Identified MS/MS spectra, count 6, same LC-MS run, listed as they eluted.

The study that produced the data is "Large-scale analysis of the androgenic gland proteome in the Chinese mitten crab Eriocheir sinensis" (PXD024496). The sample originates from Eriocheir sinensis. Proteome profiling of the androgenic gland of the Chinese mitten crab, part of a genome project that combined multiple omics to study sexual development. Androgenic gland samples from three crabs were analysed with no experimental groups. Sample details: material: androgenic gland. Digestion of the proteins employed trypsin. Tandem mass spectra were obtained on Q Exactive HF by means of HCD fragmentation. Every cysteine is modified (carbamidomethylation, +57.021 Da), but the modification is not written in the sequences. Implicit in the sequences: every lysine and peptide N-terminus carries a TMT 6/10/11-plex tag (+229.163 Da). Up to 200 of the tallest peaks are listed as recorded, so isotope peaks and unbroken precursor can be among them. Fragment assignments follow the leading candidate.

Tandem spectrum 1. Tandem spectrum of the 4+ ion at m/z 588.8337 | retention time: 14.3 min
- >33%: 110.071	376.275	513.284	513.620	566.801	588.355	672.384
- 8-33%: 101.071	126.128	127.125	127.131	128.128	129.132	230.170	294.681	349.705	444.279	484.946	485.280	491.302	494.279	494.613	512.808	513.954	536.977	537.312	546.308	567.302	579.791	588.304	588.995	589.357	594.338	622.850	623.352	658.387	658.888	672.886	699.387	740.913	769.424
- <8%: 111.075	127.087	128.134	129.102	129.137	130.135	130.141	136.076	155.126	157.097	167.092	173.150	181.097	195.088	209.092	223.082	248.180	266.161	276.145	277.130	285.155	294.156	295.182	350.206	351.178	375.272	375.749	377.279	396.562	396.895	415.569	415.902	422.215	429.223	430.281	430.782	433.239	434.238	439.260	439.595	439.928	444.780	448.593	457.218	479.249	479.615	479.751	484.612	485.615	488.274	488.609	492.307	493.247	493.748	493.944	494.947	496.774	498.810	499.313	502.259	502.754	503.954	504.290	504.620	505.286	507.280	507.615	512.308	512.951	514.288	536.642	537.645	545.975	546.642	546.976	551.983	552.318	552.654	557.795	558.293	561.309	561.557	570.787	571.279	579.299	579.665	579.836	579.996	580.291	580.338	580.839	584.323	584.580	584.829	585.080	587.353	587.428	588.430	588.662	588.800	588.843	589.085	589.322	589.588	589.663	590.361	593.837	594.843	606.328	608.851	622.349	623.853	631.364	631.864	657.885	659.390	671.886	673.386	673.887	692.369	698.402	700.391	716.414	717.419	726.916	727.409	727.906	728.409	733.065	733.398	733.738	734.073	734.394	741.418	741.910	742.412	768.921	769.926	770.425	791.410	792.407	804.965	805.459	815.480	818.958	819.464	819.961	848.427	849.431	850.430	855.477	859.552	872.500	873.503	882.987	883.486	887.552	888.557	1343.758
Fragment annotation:
- imm Q, 101.071
- imm H, 110.071
- imm H 13C, 111.075
- tag reporter, 126.128
- tag reporter, 127.125
- tag reporter, 127.131
- tag reporter, 128.128
- tag reporter, 128.134
- internal GV-28, 129.102
- tag reporter, 129.132
- tag reporter, 129.137
- tag reporter, 130.135
- tag reporter, 130.141
- imm Y, 136.076
- internal GV, 157.097
- internal HG-28, 167.092
- internal HG, 195.088
- tag ion, 230.170
- internal GVQ, 285.155
- internal GVH, 294.156
- y3^2, 294.681
- y3^2 13C, 295.182
- y4-18^2, 349.705
- y4-18^2 13C, 350.206
- internal GVHG, 351.178
- b2^2, 375.749
- y1, 376.275
- y1 13C, 377.279
- b5^3, 396.562
- b5^3 13C, 396.895
- b6^3, 415.569
- b6^3 13C, 415.902
- internal HGVQ, 422.215
- b3^2, 444.279
- b3^2 13C, 444.780
- b7^3, 448.593
- internal HYGV, 457.218
- y2, 491.302
- y2 13C, 492.307
- b8^3, 494.279
- b8^3 13C, 494.613
- b8^3 13C2, 494.947
- y7-17^2, 496.774
- y7^2, 505.286
- b4^2, 512.808
- b9^3, 513.284
- b9^3 13C, 513.620
- b9^3 13C2, 513.954
- b9^3 13C3, 514.288
- b10^3, 546.308
- b10^3 13C, 546.642
- b10^3 13C2, 546.976
- precursor-17^4, 584.580
- precursor-17^4 13C, 584.829
- precursor-17^4 13C2, 585.080
- b5^2, 594.338
- b5^2 13C, 594.843
- b6^2, 622.850
- b6^2 13C, 623.352
- b6^2 13C2, 623.853
- b7^2, 672.384
- b7^2 13C, 672.886
- b7^2 13C2, 673.386
- b7^2 13C3, 673.887
- y4-18, 698.402
- y4-17, 699.387
- y4-17 13C, 700.391
- y4, 716.414
- y4 13C, 717.419
- b8^2, 740.913
- b8^2 13C, 741.418
- b9^2, 769.424
- b9^2 13C, 769.926
- b9^2 13C2, 770.425
- y5, 815.480
- b10^2, 818.958
- b10^2 13C, 819.464
- b10^2 13C2, 819.961
- y6-17, 855.477
- a3, 859.552
- y6, 872.500
- y6 13C, 873.503
- b11^2, 882.987
- b11^2 13C, 883.486
- b3, 887.552
- b3 13C, 888.557
- b7, 1343.758
Assignment: KYHHYGVHGVQPDK
Probability: 0.98
Formula: C100[13C]12H169N26[15N]3O26; Mass error: -2.1 ppm; Cleavages seen: 12 of 13; Observed mass: 2351.306 Da

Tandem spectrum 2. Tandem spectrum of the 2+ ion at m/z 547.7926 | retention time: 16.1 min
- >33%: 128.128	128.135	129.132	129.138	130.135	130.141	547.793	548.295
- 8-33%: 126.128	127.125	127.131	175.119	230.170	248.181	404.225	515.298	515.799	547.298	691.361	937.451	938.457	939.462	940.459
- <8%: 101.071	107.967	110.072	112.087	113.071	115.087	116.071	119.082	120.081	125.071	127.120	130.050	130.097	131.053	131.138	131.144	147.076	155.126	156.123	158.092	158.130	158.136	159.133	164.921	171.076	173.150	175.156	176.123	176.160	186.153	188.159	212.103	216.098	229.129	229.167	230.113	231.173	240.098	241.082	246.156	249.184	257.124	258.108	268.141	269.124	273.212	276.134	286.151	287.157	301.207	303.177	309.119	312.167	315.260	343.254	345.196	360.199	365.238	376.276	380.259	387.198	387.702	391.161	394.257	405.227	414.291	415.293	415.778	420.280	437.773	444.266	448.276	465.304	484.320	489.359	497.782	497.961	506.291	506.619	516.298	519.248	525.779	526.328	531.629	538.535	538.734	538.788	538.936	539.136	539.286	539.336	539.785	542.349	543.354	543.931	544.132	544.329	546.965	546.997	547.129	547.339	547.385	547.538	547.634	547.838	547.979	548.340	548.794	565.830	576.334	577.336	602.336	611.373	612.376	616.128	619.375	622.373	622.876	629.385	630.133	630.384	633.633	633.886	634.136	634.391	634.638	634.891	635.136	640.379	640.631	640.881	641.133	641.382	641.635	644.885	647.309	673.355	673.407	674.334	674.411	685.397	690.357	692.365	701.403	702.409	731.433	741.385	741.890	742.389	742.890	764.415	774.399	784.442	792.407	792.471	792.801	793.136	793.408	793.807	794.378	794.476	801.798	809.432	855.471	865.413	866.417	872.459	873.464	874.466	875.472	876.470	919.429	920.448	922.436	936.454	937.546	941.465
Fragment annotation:
- imm Q, 101.071
- imm R-17, 112.087
- imm F, 120.081
- tag reporter, 126.128
- tag reporter, 127.120
- tag reporter, 127.125
- tag reporter, 127.131
- tag reporter, 128.128
- tag reporter, 128.135
- tag reporter, 129.132
- tag reporter, 129.138
- tag reporter, 130.135
- tag reporter, 130.141
- tag reporter, 131.138
- tag reporter, 131.144
- y1-17, 158.092
- y1, 175.119
- y1 13C, 176.123
- tag ion, 230.170
- tag ion 13C, 231.173
- a1, 273.212
- y2-17, 286.151
- y2-17 13C, 287.157
- b1, 301.207
- y2, 303.177
- y3-17, 387.198
- internal FQD, 391.161
- y3, 404.225
- y3 13C, 405.227
- a2, 420.280
- b2, 448.276
- y4, 519.248
- precursor-18^2, 538.788
- precursor-18^2 13C, 539.286
- precursor-18^2 13C2, 539.785
- precursor^2, 547.793
- precursor^2 13C, 548.295
- precursor^2 13C2, 548.794
- b3, 576.334
- b3 13C, 577.336
- y5, 647.309
- b4-18, 673.355
- b4-17, 674.334
- b4, 691.361
- b4 13C, 692.365
- a5, 764.415
- b5-18, 774.399
- b5, 792.407
- y6, 794.378
Assignment: AFQDTQR
Probability: 0.98
Formula: C44[13C]4H76N13[15N]O15; Mass error: -1.2 ppm; Cleavages seen: 6 of 6; Observed mass: 1093.571 Da

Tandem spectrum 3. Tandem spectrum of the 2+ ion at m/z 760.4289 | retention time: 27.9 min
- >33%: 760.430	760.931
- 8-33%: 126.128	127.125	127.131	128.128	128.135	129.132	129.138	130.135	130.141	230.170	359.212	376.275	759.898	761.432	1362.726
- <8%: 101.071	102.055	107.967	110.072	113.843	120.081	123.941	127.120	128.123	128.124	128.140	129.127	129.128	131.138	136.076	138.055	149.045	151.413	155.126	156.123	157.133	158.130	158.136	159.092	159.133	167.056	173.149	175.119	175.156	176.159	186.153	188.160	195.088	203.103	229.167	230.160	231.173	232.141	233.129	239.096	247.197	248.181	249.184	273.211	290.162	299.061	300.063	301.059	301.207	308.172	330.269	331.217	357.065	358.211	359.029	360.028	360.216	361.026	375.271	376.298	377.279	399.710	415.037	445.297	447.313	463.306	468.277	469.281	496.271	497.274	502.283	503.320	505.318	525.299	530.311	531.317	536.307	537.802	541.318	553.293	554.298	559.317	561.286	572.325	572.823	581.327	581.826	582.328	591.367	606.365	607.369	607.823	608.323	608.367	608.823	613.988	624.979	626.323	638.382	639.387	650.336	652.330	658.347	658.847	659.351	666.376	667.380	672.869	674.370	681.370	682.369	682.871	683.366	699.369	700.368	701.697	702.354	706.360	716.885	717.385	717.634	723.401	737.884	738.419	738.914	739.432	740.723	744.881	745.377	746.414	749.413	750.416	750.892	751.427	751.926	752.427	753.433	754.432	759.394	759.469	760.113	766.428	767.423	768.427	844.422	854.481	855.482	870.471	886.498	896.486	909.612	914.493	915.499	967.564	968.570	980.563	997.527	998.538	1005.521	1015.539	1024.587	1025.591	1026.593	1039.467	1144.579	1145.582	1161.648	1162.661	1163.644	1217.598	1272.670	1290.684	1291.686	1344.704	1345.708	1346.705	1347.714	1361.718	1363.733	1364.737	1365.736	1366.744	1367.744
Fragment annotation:
- imm E, 102.055
- imm H, 110.072
- imm F, 120.081
- tag reporter, 126.128
- tag reporter, 127.120
- tag reporter, 127.125
- tag reporter, 127.131
- tag reporter, 128.123
- tag reporter, 128.124
- tag reporter, 128.128
- tag reporter, 128.135
- tag reporter, 128.140
- tag reporter, 129.127
- tag reporter, 129.128
- tag reporter, 129.132
- tag reporter, 129.138
- tag reporter, 130.135
- tag reporter, 130.141
- tag reporter, 131.138
- internal HG, 195.088
- tag ion, 230.170
- tag ion 13C, 231.173
- internal HGL, 308.172
- a1, 331.217
- b1, 359.212
- b1 13C, 360.216
- y1, 376.275
- y1 13C, 377.279
- a2, 468.277
- a2 13C, 469.281
- b2, 496.271
- b2 13C, 497.274
- y2, 505.318
- a3, 525.299
- b3, 553.293
- b3 13C, 554.298
- y8-18^2, 572.325
- y8-18^2 13C, 572.823
- y8^2, 581.327
- y8^2 13C, 581.826
- y8^2 13C2, 582.328
- y3, 606.365
- y3 13C, 607.369
- y3 13C2, 608.367
- a4, 638.382
- a4 13C, 639.387
- b4, 666.376
- b4 13C, 667.380
- a5, 739.432
- b5-18, 749.413
- b5-18 13C, 750.416
- precursor-18^2, 751.427
- precursor-18^2 13C, 751.926
- precursor-18^2 13C2, 752.427
- y4, 753.433
- y4 13C, 754.432
- precursor^2, 760.430
- precursor^2 13C, 760.931
- precursor^2 13C2, 761.432
- b5, 767.423
- b5 13C, 768.427
- y5, 854.481
- y5 13C, 855.482
- a6, 886.498
- b6-18, 896.486
- b6, 914.493
- b6 13C, 915.499
- y6, 967.564
- y6 13C, 968.570
- b7-18, 997.527
- b7-18 13C, 998.538
- b7, 1015.539
- y7, 1024.587
- y7 13C, 1025.591
- y7 13C2, 1026.593
- b8, 1144.579
- b8 13C, 1145.582
- y8, 1161.648
- y8 13C, 1162.661
Assignment: EHGLTFTEK
Probability: 0.99
Formula: C63[13C]8H112N14[15N]2O20; Mass error: -1.0 ppm; Cleavages seen: 8 of 8; Observed mass: 1518.843 Da

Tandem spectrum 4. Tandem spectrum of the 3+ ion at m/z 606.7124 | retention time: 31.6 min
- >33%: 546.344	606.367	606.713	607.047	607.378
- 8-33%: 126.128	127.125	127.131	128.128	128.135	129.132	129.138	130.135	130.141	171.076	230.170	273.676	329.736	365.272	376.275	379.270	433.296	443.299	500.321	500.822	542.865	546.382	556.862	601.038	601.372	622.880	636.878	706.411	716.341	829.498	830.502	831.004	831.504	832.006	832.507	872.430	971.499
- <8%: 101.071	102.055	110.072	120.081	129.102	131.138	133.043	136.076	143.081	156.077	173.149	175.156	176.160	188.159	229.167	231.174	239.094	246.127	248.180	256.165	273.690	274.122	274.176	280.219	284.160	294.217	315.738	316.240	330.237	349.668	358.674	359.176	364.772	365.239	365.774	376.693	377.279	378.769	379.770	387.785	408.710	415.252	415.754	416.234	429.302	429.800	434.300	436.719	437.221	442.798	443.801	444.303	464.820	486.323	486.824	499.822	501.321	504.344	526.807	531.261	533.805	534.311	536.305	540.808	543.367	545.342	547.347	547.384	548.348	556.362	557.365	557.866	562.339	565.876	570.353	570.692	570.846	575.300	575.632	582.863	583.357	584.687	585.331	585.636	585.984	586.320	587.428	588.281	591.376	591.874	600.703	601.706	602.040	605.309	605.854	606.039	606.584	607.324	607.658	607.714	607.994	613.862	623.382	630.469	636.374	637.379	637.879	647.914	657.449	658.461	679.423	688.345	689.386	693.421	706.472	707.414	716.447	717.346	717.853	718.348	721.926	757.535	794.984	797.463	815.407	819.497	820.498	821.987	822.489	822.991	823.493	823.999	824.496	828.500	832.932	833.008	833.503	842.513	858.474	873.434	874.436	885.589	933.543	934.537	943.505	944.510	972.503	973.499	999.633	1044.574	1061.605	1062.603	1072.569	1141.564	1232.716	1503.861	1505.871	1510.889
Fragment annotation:
- imm Q, 101.071
- tag reporter, 126.128
- tag reporter, 127.125
- tag reporter, 127.131
- tag reporter, 128.128
- tag reporter, 128.135
- tag reporter, 129.132
- tag reporter, 129.138
- tag reporter, 130.135
- tag reporter, 130.141
- tag reporter, 131.138
- imm C(cam), 133.043
- tag ion, 230.170
- tag ion 13C, 231.174
- internal LC-28, 246.127
- internal LC, 274.122
- b1^2, 294.217
- b2^2, 329.736
- b2^2 13C, 330.237
- y1, 376.275
- y1 13C, 377.279
- b3^2, 379.270
- b3^2 13C, 379.770
- y2, 433.296
- y2 13C, 434.300
- b4^2, 443.299
- b4^2 13C, 443.801
- b4^2 13C2, 444.303
- b5^2, 500.321
- b5^2 13C, 500.822
- b5^2 13C2, 501.321
- y3, 546.382
- y3 13C, 547.384
- b6^2, 556.862
- b6^2 13C, 557.365
- b6^2 13C2, 557.866
- b1, 587.428
- precursor-18^3, 600.703
- precursor-17^3, 601.038
- precursor-17^3 13C, 601.372
- precursor-17^3 13C2, 601.706
- precursor-17^3 13C3, 602.040
- precursor^3, 606.713
- precursor^3 13C, 607.047
- precursor^3 13C2, 607.378
- precursor^3 13C3, 607.714
- a2, 630.469
- b7^2, 636.878
- b7^2 13C, 637.379
- b7^2 13C2, 637.879
- b2, 658.461
- y4-17, 689.386
- b8^2, 693.421
- y4, 706.411
- y4 13C, 707.414
- b9^2, 721.926
- b3, 757.535
- y5, 819.497
- y5 13C, 820.498
- b4, 885.589
- y6, 933.543
- b5, 999.633
- y7-17, 1044.574
- y7, 1061.605
- y7 13C, 1062.603
Assignment: KAVQNLCLGK
Probability: 0.99
Formula: C72[13C]12H147N18[15N]3O20S; Mass error: -0.7 ppm; Cleavages seen: 9 of 9; Observed mass: 1817.115 Da

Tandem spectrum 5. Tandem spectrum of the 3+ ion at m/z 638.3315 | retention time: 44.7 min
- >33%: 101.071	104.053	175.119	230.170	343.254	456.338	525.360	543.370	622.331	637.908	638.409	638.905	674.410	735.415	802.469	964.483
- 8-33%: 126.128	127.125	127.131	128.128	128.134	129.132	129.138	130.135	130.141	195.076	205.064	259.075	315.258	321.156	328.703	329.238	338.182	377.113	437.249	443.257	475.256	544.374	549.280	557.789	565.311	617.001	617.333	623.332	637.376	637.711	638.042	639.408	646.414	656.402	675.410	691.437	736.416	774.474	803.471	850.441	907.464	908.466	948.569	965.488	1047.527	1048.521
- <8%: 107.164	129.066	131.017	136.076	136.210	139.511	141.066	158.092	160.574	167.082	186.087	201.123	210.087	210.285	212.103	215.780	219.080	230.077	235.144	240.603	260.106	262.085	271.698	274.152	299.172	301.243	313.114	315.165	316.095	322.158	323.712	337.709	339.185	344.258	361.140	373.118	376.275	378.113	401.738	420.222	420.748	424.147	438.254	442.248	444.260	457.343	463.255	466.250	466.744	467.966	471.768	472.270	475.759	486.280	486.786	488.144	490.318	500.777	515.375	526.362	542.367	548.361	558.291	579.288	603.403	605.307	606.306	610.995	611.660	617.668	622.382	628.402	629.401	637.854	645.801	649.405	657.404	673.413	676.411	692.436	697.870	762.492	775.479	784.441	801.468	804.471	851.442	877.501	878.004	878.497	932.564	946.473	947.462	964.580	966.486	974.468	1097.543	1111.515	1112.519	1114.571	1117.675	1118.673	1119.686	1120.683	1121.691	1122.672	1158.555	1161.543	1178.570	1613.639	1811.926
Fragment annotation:
- imm Q, 101.071
- imm M, 104.053
- tag reporter, 126.128
- tag reporter, 127.125
- tag reporter, 127.131
- tag reporter, 128.128
- tag reporter, 128.134
- tag reporter, 129.132
- tag reporter, 129.138
- tag reporter, 130.135
- tag reporter, 130.141
- imm Y, 136.076
- y1-17, 158.092
- y1, 175.119
- internal GQ, 186.087
- internal IS, 201.123
- internal M[+15.9949]G, 205.064
- internal SM, 219.080
- internal GGD, 230.077
- tag ion, 230.170
- internal MQ, 260.106
- internal M[+15.9949]GG, 262.085
- internal LGQ, 299.172
- a1, 315.258
- y2-17, 321.156
- y2-17 13C, 322.158
- y2, 338.182
- y2 13C, 339.185
- b1, 343.254
- b1 13C, 344.258
- internal M[+15.9949]GGD, 377.113
- internal M[+15.9949]GGD 13C, 378.113
- y3-17, 420.222
- y3, 437.249
- y3 13C, 438.254
- b2, 456.338
- b2 13C, 457.343
- a3, 515.375
- b3-18, 525.360
- b3-18 13C, 526.362
- b3, 543.370
- b3 13C, 544.374
- y4, 565.311
- y5-17, 605.307
- precursor-64^3, 617.001
- precursor-64^3 13C, 617.333
- precursor-64^3 13C2, 617.668
- y5, 622.331
- y5 13C, 623.332
- a4, 646.414
- b4-18, 656.402
- b4-18 13C, 657.404
- b4, 674.410
- b4 13C, 675.410
- b4 13C2, 676.411
- y6, 735.415
- y6 13C, 736.416
- a5, 774.474
- a5 13C, 775.479
- b5, 802.469
- b5 13C, 803.471
- b5 13C2, 804.471
- y7, 850.441
- y7 13C, 851.442
- y8, 907.464
- y8 13C, 908.466
- y9-18, 946.473
- y9-17, 947.462
- y9, 964.483
- y9 13C, 965.488
- y9 13C2, 966.486
- y10-64, 1047.527
- y10-64 13C, 1048.521
- y10, 1111.515
- y10 13C, 1112.519
- b9-64, 1114.571
- b9-17, 1161.543
- b9, 1178.570
Assignment: IISMQM[+15.9949]GGDLGQVYR
Probability: 0.99
Formula: C79[13C]4H138N21[15N]O25S2; Mass error: -1.2 ppm; Cleavages seen: 14 of 14; Observed mass: 1911.973 Da

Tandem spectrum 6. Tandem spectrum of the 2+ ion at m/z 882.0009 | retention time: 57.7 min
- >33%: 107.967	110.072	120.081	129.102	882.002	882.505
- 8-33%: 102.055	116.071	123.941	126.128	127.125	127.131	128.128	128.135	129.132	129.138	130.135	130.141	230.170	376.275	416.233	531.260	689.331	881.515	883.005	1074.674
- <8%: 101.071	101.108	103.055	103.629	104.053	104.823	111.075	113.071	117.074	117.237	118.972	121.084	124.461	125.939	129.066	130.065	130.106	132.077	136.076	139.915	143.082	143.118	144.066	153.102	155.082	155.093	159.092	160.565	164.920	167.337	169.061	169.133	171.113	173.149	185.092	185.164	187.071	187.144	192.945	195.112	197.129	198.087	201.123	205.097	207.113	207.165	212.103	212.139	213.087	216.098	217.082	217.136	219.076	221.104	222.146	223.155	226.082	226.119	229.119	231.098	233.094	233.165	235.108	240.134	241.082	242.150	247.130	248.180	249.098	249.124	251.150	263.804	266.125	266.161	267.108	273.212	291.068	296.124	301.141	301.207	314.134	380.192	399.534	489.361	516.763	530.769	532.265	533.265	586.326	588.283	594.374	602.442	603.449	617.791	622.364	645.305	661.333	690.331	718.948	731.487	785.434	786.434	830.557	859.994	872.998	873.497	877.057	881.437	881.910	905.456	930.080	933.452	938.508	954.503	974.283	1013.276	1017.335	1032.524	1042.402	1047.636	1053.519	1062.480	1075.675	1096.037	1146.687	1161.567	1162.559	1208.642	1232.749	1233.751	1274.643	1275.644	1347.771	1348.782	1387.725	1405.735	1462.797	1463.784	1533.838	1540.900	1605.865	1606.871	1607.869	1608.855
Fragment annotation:
- imm Q, 101.071
- imm E, 102.055
- imm M, 104.053
- tag reporter, 126.128
- tag reporter, 127.125
- tag reporter, 127.131
- tag reporter, 128.128
- tag reporter, 128.135
- tag reporter, 129.132
- tag reporter, 129.138
- tag reporter, 130.135
- tag reporter, 130.141
- tag ion, 230.170
- y1, 376.275
- y2, 489.361
- y3, 602.442
- y3 13C, 603.449
- y4, 731.487
- precursor-18^2, 872.998
- precursor-18^2 13C, 873.497
- precursor^2, 882.002
- precursor^2 13C, 882.505
- precursor^2 13C2, 883.005
- b7, 1032.524
- b8, 1161.567
- b9, 1274.643
- b9 13C, 1275.644
- b10, 1387.725
Assignment: EM[+15.9949]QDGILELIK
Probability: 0.85
Formula: C72[13C]8H137N15[15N]2O24S; Mass error: -4.5 ppm; Cleavages seen: 4 of 10; Observed mass: 1761.987 Da